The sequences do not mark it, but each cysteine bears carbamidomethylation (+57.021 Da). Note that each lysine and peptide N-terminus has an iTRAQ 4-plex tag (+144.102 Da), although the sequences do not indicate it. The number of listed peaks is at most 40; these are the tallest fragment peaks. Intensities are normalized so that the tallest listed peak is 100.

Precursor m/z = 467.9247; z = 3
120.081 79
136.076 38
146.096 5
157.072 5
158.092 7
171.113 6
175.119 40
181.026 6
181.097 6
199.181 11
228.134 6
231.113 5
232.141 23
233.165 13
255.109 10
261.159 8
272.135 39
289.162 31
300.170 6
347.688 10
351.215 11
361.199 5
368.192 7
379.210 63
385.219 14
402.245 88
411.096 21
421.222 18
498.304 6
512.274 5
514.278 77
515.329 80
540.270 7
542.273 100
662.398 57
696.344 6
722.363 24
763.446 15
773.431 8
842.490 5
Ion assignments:
Imm-F 120.081
Imm-Y 136.076
y1-NH3 158.092
y1 175.119
IN internal 228.134
b1 232.141
FL-CO internal 233.165
FL internal 261.159
y2-NH3 272.135
y2 289.162
a2 351.215
b2-H2O 361.199
b2 379.210
y3-NH3 385.219
y3 402.245
y4-NH3 498.304
a3 514.278
y4 515.329
b3 542.273
y5 662.398
b5-H2O 722.363
y6 763.446
y7-H2O 842.490
Hits:
1. SFYPTFLINR	near certain, 99%
Modified residues: only the fixed ones
Precursor mass error: -3.7 ppm
Explained intensity: 85%
Cleavages seen: 9 of 9
From protein: Flavin-containing monooxygenase (Gm4846, B2RWH8)
Organism: Mus musculus
Order not shown by the fragments: none

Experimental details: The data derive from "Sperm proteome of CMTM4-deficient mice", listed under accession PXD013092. Biological source: Mus musculus. Sample details: material: sperm; itraq mix: Cmtm4 knockout and wild type. Proteins were subjected to digestion with trypsin. Spectrometer: Q Exactive.